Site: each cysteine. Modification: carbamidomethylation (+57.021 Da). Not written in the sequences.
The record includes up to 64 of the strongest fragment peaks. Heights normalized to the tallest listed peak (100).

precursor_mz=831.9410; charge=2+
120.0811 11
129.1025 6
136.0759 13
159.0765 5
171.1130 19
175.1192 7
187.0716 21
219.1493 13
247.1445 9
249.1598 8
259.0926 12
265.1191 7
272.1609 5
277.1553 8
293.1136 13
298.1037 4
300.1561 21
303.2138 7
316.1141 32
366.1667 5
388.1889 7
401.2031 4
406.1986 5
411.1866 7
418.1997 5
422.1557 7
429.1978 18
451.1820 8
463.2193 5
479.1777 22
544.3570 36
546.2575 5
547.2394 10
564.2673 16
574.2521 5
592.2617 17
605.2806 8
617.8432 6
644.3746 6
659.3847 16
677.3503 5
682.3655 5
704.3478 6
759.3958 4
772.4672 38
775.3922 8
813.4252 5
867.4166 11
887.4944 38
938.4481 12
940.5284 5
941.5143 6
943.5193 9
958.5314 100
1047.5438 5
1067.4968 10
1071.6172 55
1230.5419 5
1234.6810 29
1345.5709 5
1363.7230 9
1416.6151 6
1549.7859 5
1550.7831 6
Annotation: y2 = 303.2138; y4 = 544.3570; y5 = 659.3847; y6 = 772.4672; y7 = 887.4944; y8 = 958.5314; y9 = 1071.6172; y10 = 1234.6810; y10²⁺ = 617.8432; y11 = 1363.7230; y11²⁺ = 682.3655; y13 = 1549.7859; y13²⁺ = 775.3922; b2 = 171.1130; b3 = 300.1561; b4 = 429.1978; b5 = 592.2617; y1-H2O = 129.1025; y8-H2O = 940.5284; y8-NH3 = 941.5143; b4-H2O = 411.1866; b5-H2O = 574.2521; a3 = 272.1609; a4 = 401.2031; a5 = 564.2673; int GE-CO = 159.0765; int GE = 187.0716; int YI-CO = 249.1598; int EE = 259.0926; int EY-CO = 265.1191; int YI = 277.1553; int EY = 293.1136; int GEE-H2O = 298.1037; int GEE = 316.1141; int EYI-H2O = 388.1889; int EYI = 406.1986; int EEY = 422.1557; int YIAD = 463.2193; int GEEY = 479.1777; imm(Y) = 136.0759; y13 13C = 1550.7831
Peptide call: IGEEYIADLDQLRK
Certainty: 99%
Close rivals: -
PTMs: none
Molecular formula: C73H119N19O25
Calculated monoisotopic mass: 1661.8625 Da
Precursor mass error: +3.0 ppm
Backbone bonds with an ion: 11 of 13
Order taken from the database: Q11-L12, R13-K14

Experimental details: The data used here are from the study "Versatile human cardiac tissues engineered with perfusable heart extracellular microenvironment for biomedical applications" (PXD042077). The origin of the sample is Sus scrofa domesticus. Recorded for this sample: material: decellularized heart extracellular matrix hydrogel. The protein sample was treated with trypsin for digestion. The fragmentation method was HCD, and the measurements were made on Q Exactive HF.